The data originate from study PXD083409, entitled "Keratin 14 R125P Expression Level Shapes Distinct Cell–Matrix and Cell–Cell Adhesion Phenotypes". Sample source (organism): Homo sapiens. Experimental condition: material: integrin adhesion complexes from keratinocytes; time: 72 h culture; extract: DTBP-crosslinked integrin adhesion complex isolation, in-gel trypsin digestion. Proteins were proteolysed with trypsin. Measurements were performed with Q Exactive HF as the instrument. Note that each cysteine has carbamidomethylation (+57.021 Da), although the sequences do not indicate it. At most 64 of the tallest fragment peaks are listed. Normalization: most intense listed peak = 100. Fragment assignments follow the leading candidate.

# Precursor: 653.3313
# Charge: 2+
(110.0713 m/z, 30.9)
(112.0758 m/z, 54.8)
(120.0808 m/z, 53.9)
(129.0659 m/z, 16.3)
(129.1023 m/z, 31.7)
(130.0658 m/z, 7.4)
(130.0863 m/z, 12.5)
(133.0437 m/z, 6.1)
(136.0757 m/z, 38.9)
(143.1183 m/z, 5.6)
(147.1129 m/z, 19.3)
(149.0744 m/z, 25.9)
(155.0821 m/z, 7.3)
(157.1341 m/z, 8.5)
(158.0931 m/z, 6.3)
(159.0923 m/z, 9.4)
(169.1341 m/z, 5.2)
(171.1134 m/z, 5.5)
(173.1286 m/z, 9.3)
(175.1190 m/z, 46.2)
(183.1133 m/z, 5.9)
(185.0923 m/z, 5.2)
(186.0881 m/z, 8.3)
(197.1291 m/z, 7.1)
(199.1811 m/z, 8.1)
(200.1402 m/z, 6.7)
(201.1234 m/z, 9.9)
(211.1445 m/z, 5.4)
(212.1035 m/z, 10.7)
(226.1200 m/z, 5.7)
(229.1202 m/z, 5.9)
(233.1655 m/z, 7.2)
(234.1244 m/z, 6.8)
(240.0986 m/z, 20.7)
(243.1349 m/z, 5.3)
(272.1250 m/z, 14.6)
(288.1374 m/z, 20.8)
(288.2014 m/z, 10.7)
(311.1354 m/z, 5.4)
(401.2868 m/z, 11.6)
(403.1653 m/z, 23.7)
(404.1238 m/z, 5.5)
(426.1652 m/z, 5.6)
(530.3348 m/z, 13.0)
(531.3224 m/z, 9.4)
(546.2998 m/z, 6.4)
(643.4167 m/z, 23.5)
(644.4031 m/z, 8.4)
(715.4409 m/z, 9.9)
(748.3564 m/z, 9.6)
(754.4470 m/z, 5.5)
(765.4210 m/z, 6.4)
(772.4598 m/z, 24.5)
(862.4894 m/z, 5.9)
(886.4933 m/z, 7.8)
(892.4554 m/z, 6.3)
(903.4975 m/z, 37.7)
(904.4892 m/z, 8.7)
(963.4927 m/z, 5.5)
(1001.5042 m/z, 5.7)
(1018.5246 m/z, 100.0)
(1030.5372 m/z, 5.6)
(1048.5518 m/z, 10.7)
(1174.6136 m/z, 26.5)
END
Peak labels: [(175.1190, "y1"), (288.2014, "y2"), (401.2868, "y3"), (530.3348, "y4"), (643.4167, "y5"), (772.4598, "y6"), (903.4975, "y7"), (1018.5246, "y8"), (1174.6136, "y9"), (288.1374, "b2"), (403.1653, "b3"), (158.0931, "y1-NH3"), (754.4470, "y6-H2O"), (1001.5042, "y8-NH3")]
Best match: MK(fo)DMELELLR
Estimated probability: 0.90
Could also be: none
Modified residues: formylation on K2
Chemical formula: C55H96N14O18S2
Monoisotopic mass: 1304.6468 Da
Cleavages seen: 9 of 9
From protein: Laminin subunit beta-3 (LAMB3, Q13751)
Protein's organism: Homo sapiens
Order not fixed by the main ion series: none